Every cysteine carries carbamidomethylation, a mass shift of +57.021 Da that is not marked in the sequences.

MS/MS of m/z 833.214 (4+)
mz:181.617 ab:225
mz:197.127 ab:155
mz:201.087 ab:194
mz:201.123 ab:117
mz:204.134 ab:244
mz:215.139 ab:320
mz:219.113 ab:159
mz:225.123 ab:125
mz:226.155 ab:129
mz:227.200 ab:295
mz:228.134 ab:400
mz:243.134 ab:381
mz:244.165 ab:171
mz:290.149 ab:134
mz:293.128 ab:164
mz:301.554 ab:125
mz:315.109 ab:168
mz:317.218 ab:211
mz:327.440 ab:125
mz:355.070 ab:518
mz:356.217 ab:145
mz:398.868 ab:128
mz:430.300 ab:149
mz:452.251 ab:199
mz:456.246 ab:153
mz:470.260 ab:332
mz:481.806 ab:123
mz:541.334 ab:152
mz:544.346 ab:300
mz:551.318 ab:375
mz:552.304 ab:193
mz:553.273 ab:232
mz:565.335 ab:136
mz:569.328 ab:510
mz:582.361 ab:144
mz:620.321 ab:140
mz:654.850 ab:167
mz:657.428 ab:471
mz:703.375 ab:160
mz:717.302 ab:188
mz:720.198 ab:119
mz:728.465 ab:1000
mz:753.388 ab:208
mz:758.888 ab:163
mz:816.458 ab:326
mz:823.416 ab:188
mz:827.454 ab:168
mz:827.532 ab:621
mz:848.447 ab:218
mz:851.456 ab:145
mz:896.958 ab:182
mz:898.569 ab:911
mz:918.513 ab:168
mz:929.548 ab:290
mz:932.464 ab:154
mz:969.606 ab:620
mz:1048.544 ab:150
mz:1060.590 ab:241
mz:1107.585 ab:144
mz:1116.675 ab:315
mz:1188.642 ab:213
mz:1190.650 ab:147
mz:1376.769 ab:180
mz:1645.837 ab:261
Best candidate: ELLNVPSNYKILLMQGGGTGQFAAVALNLIGK (good, 90%)
Calculated monoisotopic mass: 3328.8217 Da; Share of listed intensity explained: 55%; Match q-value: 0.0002; Source protein: Phosphoserine aminotransferase (Psat, Q9VAN0); Protein positions: 57-88; Species: Drosophila melanogaster; Stretches of unproven order: E1-L2, P6-Q21, G31-K32
Matched peaks:
m/z 728.465: y7
m/z 898.569: y9
m/z 827.532: y8
m/z 969.606: y10
m/z 569.328: b5
m/z 657.428: y6
m/z 228.134: internal LN
m/z 243.134: b2
m/z 551.318: b5-H2O
m/z 470.260: b4
m/z 215.139: a2
m/z 1116.675: y11
m/z 544.346: y5
m/z 204.134: y2
m/z 317.218: y3
m/z 452.251: b4-H2O
m/z 552.304: b5-NH3
m/z 703.375: internal PSNYKI
m/z 219.113: internal FA
m/z 197.127: internal VP
m/z 541.334: a5
m/z 430.300: y4
m/z 356.217: b3
m/z 1107.585: b21^2
m/z 290.149: internal FAA
m/z 225.123: b2-H2O

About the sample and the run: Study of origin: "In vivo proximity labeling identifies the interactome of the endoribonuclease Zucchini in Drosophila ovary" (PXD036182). Sample from Drosophila melanogaster. The sample: material: ovary; extract: streptavidin-enriched biotinylated peptides. Enzyme: trypsin. Fragmentation by HCD; spectra measured on Orbitrap Eclipse.